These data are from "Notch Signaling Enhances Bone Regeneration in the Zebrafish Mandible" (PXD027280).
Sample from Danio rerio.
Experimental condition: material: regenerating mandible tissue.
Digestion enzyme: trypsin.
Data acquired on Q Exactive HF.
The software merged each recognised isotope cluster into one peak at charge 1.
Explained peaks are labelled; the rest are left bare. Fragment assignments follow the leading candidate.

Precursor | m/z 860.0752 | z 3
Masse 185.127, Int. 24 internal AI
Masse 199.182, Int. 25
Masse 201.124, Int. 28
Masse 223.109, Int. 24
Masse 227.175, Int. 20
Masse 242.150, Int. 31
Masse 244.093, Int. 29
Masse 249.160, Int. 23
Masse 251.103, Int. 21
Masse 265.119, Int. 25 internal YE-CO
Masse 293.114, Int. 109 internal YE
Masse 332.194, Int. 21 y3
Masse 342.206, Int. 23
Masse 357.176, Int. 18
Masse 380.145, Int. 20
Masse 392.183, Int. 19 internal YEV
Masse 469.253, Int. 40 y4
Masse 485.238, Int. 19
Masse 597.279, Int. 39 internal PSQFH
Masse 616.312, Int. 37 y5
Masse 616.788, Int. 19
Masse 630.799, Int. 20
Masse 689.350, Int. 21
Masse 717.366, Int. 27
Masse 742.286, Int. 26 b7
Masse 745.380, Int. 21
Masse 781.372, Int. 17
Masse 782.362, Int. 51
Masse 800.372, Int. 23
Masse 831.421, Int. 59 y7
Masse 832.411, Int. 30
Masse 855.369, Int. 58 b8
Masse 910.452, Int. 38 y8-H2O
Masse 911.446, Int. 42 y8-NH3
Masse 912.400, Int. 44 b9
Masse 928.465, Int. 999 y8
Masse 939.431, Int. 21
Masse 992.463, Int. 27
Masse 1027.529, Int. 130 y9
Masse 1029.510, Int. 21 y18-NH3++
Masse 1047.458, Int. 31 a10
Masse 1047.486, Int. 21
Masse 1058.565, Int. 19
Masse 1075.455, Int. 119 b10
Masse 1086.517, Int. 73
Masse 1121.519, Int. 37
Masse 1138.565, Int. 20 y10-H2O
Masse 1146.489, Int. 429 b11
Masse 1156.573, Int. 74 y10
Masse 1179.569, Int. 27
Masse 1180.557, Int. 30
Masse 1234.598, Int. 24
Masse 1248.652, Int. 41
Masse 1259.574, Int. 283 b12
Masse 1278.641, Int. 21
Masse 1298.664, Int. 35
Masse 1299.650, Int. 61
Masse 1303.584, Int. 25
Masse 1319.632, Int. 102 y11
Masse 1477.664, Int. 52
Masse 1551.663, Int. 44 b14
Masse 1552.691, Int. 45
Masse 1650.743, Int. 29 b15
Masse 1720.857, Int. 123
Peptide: AGEDMHTIGYAIYEVPSQFHGQK
Probability: 0.99
Matched intensity: 71%
Species: Danio rerio
Neutral mass: 2577.204 Da